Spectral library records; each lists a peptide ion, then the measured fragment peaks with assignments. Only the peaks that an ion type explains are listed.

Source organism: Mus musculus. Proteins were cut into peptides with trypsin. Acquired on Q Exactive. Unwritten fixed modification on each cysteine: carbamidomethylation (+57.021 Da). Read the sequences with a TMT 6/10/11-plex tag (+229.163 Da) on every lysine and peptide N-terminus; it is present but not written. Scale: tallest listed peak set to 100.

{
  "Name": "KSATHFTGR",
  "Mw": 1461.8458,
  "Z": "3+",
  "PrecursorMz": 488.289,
  "mass_to_charge": [110.072,112.087,120.081,158.093,175.119,230.170,294.217,309.160,333.187,373.253,423.778,480.255,482.614,483.300,492.306,565.842,616.363,617.317,644.862,718.362,876.433],
  "y": [44.1,11.8,21.9,13.5,40.2,100.0,16.1,8.7,9.6,18.0,22.5,18.9,26.3,9.0,49.7,13.2,8.2,23.7,18.9,11.4,16.5],
  "label": ["immonium H","immonium R-NH3","immonium F","y1-NH3","y1","cleaved tag","b1++","y5++","y3","b3++","b4++","y4","precursor-NH3+++","b5-H2O++","b5++","b6++","b7++","y5","b8++","y6","y8"]
}
Estimated probability: 99%

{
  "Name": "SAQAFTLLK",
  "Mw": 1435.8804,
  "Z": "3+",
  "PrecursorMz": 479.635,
  "mass_to_charge": [101.071,120.081,187.144,215.139,230.170,231.113,249.123,317.202,360.246,376.276,388.239,488.303,489.361,516.298,559.343,570.311,587.335,602.446,703.492,706.411,734.406,817.440,835.450],
  "y": [7.2,100.0,9.9,3.7,36.3,7.3,4.6,4.5,3.2,84.3,11.6,4.8,76.4,46.2,11.0,3.3,64.7,20.1,19.0,6.2,20.3,20.6,15.2],
  "label": ["immonium Q","immonium F","internal TL-CO","internal TL","cleaved tag","internal FT-H2O","internal FT","b1","a2","y1","b2","a3","y2","b3","a4","b4-NH3","b4","y3","y4","a5","b5","b6-H2O","b6"]
}
Estimated probability: 99%

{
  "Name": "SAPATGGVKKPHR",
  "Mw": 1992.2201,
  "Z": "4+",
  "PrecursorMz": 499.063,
  "mass_to_charge": [110.072,158.093,175.119,230.170,317.203,360.245,388.239,392.205,409.230,446.291,479.971,480.305,494.560,494.808,528.337,529.005,536.004,556.329,559.682,607.042,668.938,719.455,754.979,803.499],
  "y": [36.5,13.3,100.0,80.8,14.4,13.9,92.9,12.5,24.1,14.4,9.3,9.9,42.1,60.9,10.4,32.2,56.5,35.3,22.1,96.4,34.1,25.6,19.3,38.0],
  "label": ["immonium H","y1-NH3","y1","cleaved tag","b1","a2","b2","y3-NH3","y3","y8+++","y9+++","y9+++ iso1","precursor-H2O++++","precursor-NH3++++","a4","b10+++","y11+++","b4","y12+++","b12+++","y8++","y9++","y10++","y11++"]
}
Estimated probability: 99%

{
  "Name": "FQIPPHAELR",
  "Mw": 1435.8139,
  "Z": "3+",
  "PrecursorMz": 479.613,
  "mass_to_charge": [102.055,110.072,112.087,120.081,175.119,209.104,230.170,235.119,288.204,313.174,349.242,361.700,377.237,410.227,477.309,488.281,505.298,590.385,618.384,625.338,722.395,819.438],
  "y": [4.1,57.0,4.3,21.2,22.7,3.7,77.1,11.4,32.5,16.0,3.3,10.9,23.1,19.4,11.0,18.0,100.0,15.8,57.0,21.1,43.7,20.5],
  "label": ["immonium E","immonium H","immonium R-NH3","immonium F","y1","internal HA","cleaved tag","internal PH","y2","y5++","a1","y6++","b1","y7++","a2","y4","b2","a3","b3","y5","y6","y7"]
}
Estimated probability: 99%